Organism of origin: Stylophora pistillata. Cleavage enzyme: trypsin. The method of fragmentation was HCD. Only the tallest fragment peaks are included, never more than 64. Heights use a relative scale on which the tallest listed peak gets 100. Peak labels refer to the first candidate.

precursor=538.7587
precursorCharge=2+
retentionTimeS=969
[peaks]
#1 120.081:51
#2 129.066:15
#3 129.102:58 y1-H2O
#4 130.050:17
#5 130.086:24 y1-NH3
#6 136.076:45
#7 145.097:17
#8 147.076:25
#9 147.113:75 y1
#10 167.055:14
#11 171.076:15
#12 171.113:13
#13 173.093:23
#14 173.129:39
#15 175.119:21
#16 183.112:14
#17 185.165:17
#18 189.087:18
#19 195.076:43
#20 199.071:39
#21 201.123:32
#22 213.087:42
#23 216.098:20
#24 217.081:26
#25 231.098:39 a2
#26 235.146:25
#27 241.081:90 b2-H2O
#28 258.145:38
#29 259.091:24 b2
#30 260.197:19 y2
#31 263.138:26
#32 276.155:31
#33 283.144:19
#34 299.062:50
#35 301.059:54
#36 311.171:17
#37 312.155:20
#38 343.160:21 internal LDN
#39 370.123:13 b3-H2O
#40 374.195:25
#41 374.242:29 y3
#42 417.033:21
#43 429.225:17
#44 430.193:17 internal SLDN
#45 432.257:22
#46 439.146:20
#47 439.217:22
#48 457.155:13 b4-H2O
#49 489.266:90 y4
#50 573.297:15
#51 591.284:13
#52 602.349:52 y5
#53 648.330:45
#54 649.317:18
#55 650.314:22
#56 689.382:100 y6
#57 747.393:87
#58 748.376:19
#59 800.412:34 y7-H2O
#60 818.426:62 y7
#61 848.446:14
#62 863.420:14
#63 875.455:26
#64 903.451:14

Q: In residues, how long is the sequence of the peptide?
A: 9 amino acid residues.

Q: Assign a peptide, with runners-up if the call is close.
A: EEESLDNIK
Confidence in the match: 99%

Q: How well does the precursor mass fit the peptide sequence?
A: Expected m/z 538.7589; deviation -0.5 ppm.